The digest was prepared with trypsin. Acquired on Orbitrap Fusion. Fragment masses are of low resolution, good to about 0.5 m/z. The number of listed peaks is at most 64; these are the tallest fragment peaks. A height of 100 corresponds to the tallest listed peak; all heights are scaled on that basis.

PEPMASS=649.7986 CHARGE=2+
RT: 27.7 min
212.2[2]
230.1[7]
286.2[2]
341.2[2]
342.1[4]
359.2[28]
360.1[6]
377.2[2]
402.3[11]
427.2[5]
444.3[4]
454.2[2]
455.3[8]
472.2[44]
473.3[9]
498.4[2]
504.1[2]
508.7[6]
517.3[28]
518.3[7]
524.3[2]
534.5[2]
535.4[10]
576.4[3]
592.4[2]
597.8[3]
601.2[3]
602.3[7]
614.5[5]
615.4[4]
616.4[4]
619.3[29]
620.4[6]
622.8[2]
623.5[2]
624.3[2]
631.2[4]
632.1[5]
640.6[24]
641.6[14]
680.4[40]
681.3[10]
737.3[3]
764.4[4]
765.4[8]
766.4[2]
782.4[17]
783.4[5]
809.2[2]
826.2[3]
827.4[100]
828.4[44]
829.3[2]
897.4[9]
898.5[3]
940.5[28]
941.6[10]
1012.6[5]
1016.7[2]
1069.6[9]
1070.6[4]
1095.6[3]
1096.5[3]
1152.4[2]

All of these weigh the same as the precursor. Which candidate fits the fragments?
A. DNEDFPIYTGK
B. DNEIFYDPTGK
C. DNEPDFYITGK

B

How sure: almost certain
Peak identities: 402.3 -> y4; 517.3 -> y5; 680.4 -> y6; 827.4 -> y7; 940.5 -> y8; 1069.6 -> y9; 535.4 -> y9(2+); 592.4 -> y10(2+); 230.1 -> b2; 359.2 -> b3; 472.2 -> b4; 619.3 -> b5; 782.4 -> b6; 897.4 -> b7; 1095.6 -> b9; 1152.4 -> b10; 212.2 -> b2-H2O; 341.2 -> b3-H2O; 342.1 -> b3-NH3; 454.2 -> b4-H2O; 455.3 -> b4-NH3; 601.2 -> b5-H2O; 602.3 -> b5-NH3; 764.4 -> b6-H2O; 765.4 -> b6-NH3; 444.3 -> a4; 640.6 -> p-H2O(2+); 360.1 -> b3 M+1; 473.3 -> b4 M+1; 518.3 -> y5 M+1; 620.4 -> b5 M+1; 681.3 -> y6 M+1; 766.4 -> b6-NH3 M+1; 783.4 -> b6 M+1; 828.4 -> y7 M+1; 898.5 -> b7 M+1; 941.6 -> y8 M+1; 1070.6 -> y9 M+1